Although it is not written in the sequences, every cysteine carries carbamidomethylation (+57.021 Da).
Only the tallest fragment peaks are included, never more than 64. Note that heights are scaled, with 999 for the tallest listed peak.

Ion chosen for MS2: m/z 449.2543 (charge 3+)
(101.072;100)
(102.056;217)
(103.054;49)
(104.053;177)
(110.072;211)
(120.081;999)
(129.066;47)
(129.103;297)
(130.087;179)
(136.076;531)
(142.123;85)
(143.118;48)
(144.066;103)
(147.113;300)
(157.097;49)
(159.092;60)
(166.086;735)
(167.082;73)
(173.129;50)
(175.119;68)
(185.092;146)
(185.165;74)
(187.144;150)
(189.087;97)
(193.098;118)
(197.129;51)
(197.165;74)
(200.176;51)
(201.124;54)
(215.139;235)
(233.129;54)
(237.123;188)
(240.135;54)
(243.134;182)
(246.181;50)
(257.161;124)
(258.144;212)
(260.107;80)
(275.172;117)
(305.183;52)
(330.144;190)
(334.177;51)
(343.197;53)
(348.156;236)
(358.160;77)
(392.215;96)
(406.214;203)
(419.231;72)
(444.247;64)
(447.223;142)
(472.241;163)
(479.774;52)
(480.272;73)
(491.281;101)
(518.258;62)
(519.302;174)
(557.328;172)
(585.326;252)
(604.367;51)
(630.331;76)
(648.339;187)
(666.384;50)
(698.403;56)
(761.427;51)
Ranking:
  KVDEILELMQK - 99%
Calculated mass: 1344.7323 Da; Intensity explained: 36%; Bond coverage: 8 of 10; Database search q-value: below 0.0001; Precursor neutral mass: 1344.741 Da; Order not fixed by the main ion series: K1-D3
Labelled peaks: 147.113 is y1 | 129.103 is y1-H2O | 585.326 is b5 | 102.056 is E immonium | 258.144 is y2-NH3 | 406.214 is y3 | 648.339 is y5 | 130.087 is y1-NH3 | 104.053 is M immonium | 519.302 is y4 | 557.328 is a5 | 472.241 is b4 | 257.161 is y2-H2O | 275.172 is y2 | 101.072 is Q immonium | 358.160 is internal-DEI | 630.331 is y5-H2O | 444.247 is a4 | 698.403 is b6 | 343.197 is b3 | 200.176 is a2 | 761.427 is y6

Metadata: Proteolysis: trypsin. Spectra were acquired by HCD fragmentation.